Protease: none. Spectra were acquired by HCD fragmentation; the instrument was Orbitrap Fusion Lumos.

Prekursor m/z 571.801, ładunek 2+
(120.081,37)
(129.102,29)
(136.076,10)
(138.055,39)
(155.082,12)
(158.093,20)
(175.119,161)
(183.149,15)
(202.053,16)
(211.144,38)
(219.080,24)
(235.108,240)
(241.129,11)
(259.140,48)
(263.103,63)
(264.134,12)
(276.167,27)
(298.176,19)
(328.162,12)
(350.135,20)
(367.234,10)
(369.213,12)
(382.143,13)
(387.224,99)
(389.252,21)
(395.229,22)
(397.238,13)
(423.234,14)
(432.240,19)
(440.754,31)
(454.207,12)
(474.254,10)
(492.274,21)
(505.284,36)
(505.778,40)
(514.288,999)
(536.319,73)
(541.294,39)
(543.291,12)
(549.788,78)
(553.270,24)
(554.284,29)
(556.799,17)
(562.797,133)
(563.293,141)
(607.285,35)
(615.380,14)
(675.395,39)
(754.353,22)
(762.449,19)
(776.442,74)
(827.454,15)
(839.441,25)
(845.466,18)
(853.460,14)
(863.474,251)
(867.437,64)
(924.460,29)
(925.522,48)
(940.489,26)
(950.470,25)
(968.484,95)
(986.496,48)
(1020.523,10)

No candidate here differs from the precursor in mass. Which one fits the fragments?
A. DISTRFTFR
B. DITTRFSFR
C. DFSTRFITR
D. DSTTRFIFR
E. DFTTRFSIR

Option C: DFSTRFITR.

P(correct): 99%
Peak identities: 514.288 y(8) 2+, 863.474 y(7)-NH3, 235.108 a(2), 175.119 y(1), 563.293 precursor-NH3 2+, 562.797 precursor-H2O 2+, 968.484 b(8), 776.442 y(6)-NH3, 536.319 y(4), 867.437 b(7), 263.103 b(2), 259.140 y(2)-NH3, 505.778 y(8)-NH3 2+, 675.395 y(5)-NH3, 120.081 imm. F, 505.284 y(8)-H2O 2+, 607.285 b(5), 440.754 y(7) 2+, 276.167 y(2), 940.489 a(8), 950.470 b(8)-H2O, 839.441 a(7), 754.353 b(6), 389.252 y(3), 158.093 y(1)-NH3, 350.135 b(3), 432.240 y(7)-NH3 2+, 397.238 y(6) 2+